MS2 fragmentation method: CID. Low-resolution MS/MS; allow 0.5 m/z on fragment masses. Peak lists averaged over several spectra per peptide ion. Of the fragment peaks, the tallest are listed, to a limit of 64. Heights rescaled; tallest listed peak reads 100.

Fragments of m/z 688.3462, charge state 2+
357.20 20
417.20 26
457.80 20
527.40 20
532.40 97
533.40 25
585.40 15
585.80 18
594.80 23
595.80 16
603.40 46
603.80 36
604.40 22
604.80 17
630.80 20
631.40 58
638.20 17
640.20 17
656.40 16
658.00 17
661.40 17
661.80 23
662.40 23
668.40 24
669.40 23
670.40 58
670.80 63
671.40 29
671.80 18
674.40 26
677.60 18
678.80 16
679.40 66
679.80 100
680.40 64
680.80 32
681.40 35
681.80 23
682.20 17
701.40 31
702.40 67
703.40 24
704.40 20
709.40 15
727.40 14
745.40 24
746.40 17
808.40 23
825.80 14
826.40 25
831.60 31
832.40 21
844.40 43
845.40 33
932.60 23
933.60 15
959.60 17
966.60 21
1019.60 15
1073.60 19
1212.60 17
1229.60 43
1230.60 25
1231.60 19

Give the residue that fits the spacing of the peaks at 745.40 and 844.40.
The observed gap, 99.00, agrees with the residue mass of valine (V), 99.07.

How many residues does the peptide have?
Number of residues: 13.

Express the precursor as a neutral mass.
Taking the proton mass 1.00728 off the m/z and then multiplying by 2 gives 1374.678 Da.

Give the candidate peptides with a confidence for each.
AVWSTEAVDNGVK
Confidence: 0.99
Also possible: none close

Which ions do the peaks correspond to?
417.20 → y4+
532.40 → y5+
631.40 → y6+
702.40 → y7+
831.60 → y8+
932.60 → y9+
1019.60 → y10+
603.40 → y11++
357.20 → b3+
674.40 → b6+
745.40 → b7+
844.40 → b8+
959.60 → b9+
1073.60 → b10+
1229.60 → b12+
527.40 → b5-H2O+
656.40 → b6-H2O+
727.40 → b7-H2O+
826.40 → b8-H2O+
1212.60 → b12-NH3+
679.80 → precursor-H2O++
533.40 → y5+ iso1
703.40 → y7+ iso1
832.40 → y8+ iso1
933.60 → y9+ iso1
1230.60 → b12+ iso1

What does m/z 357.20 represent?
The peak at m/z 357.20 is b3+: the first 3 residues (AVW), charge 1+.

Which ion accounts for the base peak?
m/z 679.80, ion precursor-H2O++, the whole peptide after loss of water.

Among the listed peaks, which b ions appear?
b3, b6, b7, b8, b9, b10 and b12.

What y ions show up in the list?
y4, y5, y6, y7, y8, y9, y10 and y11.